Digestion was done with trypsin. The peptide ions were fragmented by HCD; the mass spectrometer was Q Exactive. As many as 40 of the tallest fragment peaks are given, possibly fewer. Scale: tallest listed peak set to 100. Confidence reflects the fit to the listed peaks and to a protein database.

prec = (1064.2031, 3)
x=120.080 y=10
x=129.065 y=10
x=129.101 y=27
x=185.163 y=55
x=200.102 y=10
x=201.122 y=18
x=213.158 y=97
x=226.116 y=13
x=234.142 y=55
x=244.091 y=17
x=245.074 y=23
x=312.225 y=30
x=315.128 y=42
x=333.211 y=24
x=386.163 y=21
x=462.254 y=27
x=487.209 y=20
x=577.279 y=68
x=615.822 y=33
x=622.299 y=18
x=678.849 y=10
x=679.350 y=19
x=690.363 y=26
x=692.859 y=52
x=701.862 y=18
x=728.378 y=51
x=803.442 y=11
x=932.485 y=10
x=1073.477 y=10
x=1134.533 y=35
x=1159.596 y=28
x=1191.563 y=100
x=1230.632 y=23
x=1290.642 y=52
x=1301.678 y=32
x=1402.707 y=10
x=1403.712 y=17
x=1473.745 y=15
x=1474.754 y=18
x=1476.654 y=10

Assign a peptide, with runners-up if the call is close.
VLVFATGDRAEAATAAGADIVGSDELIDEVSK - 99%

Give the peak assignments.
y2 at 234.142, y3 at 333.211, y4 at 462.254, y5 at 577.279, y6 at 690.363, y7 at 803.442, y8 at 932.485, y10 at 1134.533, y11 at 1191.563, y12 at 1290.642, y13 at 1403.712, b2 at 213.158, b3 at 312.225, b11 at 1159.596, b12 at 1230.632, b12++ at 615.822, b13 at 1301.678, b14 at 1402.707, b14++ at 701.862, b15 at 1473.745, y1-H2O at 129.101, b14-H2O++ at 692.859, b15-H2O++ at 728.378, a2 at 185.163, internal-AG at 129.065, internal-AAG at 200.102, internal-GAD at 244.091, internal-DE at 245.074, internal-AGAD at 315.128, imm(F) at 120.080, b15 isotope at 1474.754